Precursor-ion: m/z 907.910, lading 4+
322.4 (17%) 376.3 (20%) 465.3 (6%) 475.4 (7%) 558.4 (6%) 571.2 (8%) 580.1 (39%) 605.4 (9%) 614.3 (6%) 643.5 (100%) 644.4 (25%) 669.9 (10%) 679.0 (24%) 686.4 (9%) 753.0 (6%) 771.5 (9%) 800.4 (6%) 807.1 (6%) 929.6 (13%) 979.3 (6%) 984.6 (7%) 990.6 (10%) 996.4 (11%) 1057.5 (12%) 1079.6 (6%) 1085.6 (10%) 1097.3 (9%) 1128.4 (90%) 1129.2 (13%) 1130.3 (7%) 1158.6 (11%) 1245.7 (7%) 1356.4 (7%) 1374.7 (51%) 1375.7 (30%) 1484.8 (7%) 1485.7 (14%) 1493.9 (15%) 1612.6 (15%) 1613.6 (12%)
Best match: [TMT6plex]-QEAQNEQTSEPSNM[Oxidation]DGNSGDADC[Carbamidomethyl]FQPAVK[TMT6plex]
Estimated probability: 99%
Modified residues: a TMT 6/10/11-plex tag on the N-terminus, oxidation on M14, carbamidomethylation on C23 and a TMT 6/10/11-plex tag on K29
Formula: C141[13C]8H232N40[15N]2O59S2
Theoretical neutral mass: 3627.6095 Da
Share of listed intensity explained: 76%
Bonds covered: 16 of 28
Species: Homo sapiens
Residues the ladder does not order: Q1-A3, S12-N13, M14-G16, N17-S18, G19-F24, P26-A27
Peak assignments: 322.4 y4^2; 376.3 y1; 465.3 b6^2; 475.4 y2; 558.4 b3; 580.1 b8^2; 643.5 y4; 644.4 y4 iso1; 686.4 b4; 771.5 y5; 800.4 b5; 929.6 b6; 979.3 y16^2; 996.4 b16^2; 1057.5 b7; 1079.6 y18^2; 1097.3 b18^2; 1128.4 y19^2; 1158.6 b8; 1245.7 b9; 1374.7 b10; 1375.7 b10 iso1; 1484.8 b25-H2O^2; 1493.9 b25^2

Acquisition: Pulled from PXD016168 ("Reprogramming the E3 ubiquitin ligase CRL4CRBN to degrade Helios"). The sample was prepared from Homo sapiens. Sample details: run type: fraction series; strain: Jurkat; material: cells; health: T-cell acute lymphoblastic leukemia cell line; time: 4 hours; tmt channels: vehicle (DMSO) x3, ALV1 1 µM, ALV2 1 µM; fraction: 23. The protein sample was treated with trypsin for digestion. Spectra were recorded on Orbitrap Fusion Lumos using CID fragmentation. MS2 resolution: low (0.5 m/z tolerance).